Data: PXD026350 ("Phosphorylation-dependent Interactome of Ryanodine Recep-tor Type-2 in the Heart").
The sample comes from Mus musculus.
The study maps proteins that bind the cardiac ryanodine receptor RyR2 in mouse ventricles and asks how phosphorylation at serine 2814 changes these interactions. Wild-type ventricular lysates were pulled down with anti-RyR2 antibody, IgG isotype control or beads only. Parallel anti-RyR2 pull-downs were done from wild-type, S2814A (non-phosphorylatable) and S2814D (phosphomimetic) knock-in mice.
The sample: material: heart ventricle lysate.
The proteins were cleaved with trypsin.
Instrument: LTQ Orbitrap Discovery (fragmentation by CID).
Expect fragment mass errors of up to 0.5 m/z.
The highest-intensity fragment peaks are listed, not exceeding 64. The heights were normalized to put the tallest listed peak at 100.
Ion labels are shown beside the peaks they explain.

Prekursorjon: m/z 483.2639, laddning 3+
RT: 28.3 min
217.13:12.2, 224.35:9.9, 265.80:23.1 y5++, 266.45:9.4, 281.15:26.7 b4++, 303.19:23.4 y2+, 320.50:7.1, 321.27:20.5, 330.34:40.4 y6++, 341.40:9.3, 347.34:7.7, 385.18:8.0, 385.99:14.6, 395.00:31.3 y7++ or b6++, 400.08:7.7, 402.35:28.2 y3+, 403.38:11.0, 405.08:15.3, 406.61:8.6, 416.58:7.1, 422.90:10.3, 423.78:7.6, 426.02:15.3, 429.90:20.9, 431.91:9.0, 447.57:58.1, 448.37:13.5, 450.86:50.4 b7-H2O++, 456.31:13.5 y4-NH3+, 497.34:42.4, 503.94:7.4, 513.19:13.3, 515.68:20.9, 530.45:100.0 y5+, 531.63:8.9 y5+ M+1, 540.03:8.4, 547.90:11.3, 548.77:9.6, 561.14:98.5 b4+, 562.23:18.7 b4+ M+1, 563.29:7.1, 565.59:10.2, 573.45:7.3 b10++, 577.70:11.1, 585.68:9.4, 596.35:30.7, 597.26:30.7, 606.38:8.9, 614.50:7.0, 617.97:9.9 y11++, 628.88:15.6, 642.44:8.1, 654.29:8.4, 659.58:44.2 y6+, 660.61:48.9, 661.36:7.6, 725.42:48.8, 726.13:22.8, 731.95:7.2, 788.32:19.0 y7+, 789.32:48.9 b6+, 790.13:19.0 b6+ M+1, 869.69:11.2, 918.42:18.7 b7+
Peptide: [+57.0215]-RM[+15.9949]SLVEEGAVKR
Match confidence: leaning, 80%